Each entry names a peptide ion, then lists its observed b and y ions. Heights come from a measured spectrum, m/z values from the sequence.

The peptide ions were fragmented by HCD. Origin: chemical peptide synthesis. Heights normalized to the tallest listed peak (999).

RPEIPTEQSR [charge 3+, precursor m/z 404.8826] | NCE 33
175.119 164 y1
192.106 5 b3 2+
254.161 211 b2
262.151 95 y2
359.180 79 y6 2+
383.204 999 b3
390.210 240 y3
496.288 473 b4
519.252 259 y4
620.300 341 y5
694.388 22 b6
717.353 194 y6

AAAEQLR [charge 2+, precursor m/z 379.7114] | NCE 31
143.081 16 b2
175.119 372 y1
214.119 88 b3
273.156 19 y4 2+
288.203 102 y2
343.161 22 b4
416.262 225 y3
471.220 25 b5
545.304 999 y4
584.304 10 b6
616.341 7 y5

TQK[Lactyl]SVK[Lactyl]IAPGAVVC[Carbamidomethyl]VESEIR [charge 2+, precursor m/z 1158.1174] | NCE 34
175.119 999 y1
230.114 390 b2
288.203 379 y2
430.230 697 b3
517.262 192 b4
633.320 226 y5

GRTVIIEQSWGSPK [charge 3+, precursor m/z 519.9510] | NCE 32
147.113 643 y1
158.092 211 b3 2+
244.166 288 y2
264.169 21 b5 2+
287.653 22 y5 2+
388.219 305 y4
414.246 148 b4
527.330 999 b5
574.298 148 y5
640.414 443 b6
661.330 565 y6
769.457 147 b7
789.389 302 y7
897.515 128 b8
918.432 173 y8

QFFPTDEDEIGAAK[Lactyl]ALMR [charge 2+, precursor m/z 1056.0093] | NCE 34
175.119 999 y1
276.134 383 b2
423.203 191 b3
889.492 599 y8
1002.576 387 y9
1131.619 340 y10
1490.716 244 y13
1591.763 195 y14
1688.816 475 y15

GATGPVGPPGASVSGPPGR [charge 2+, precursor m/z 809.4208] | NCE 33
129.066 8 b2
175.119 304 y1
230.114 119 b3
287.135 35 b4
384.188 312 b5
483.256 284 b6
669.368 31 y7
862.442 215 b11
949.474 999 b12
1048.542 246 b13
1386.701 19 b17

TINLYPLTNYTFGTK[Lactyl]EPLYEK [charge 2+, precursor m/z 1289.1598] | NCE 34
147.113 59 y1
215.139 281 b2
276.155 67 y2
329.182 999 b3
439.219 179 y3
442.266 293 b4
552.303 29 y4
605.329 42 b5
649.356 615 y5
778.398 88 y6
978.514 85 y7
1079.562 45 y8
1136.583 179 y9
1283.652 105 y10
1384.699 115 y11
1547.763 56 y12
1661.806 42 y13
1762.853 56 y14
1875.938 12 y15
1972.990 100 y16